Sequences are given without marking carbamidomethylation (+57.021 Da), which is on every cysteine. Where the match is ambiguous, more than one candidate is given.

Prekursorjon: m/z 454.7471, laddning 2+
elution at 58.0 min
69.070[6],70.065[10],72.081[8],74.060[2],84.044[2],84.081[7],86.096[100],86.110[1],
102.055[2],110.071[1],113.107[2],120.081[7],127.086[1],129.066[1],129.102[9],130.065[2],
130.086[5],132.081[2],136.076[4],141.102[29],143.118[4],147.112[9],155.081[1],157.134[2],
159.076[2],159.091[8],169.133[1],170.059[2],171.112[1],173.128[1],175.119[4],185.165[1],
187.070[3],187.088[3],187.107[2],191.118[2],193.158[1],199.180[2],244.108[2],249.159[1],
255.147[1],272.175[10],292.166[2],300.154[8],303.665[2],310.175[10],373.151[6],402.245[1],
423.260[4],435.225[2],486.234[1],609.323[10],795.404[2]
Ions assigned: imm. E-H2O = 84.044, imm. K-NH3 = 84.081, imm. L/I = 86.096, imm. E = 102.055, y1-H2O = 129.102, y1-NH3 = 130.086, imm. Y = 136.076, y1 = 147.112, internal-GE-CO = 159.076, imm. W = 159.091, internal-GE = 187.070, internal-WG = 244.108, a2 = 272.175, y2-H2O = 292.166, internal-GEL = 300.154, y2 = 310.175, internal-WGE = 373.151, y3 = 423.260, b4 = 486.234, y5 = 609.323, y6 = 795.404
Peptide candidates:
1) IWGELYK | confident, 98%
Modified residues: none | Formula: C45H65N9O11 | Theoretical neutral mass: 907.4804 Da | Matched intensity: 66% | Bond coverage: 5 of 6 | Source protein: Nucleolar GTP-binding protein 2 (GNL2, Q13823) | Taxon: Homo sapiens

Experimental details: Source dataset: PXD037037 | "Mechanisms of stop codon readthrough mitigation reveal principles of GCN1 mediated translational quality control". Species listed for the study: Caenorhabditis elegans and Homo sapiens. Digestion: trypsin. Instrument: Q Exactive HF; fragmentation: HCD.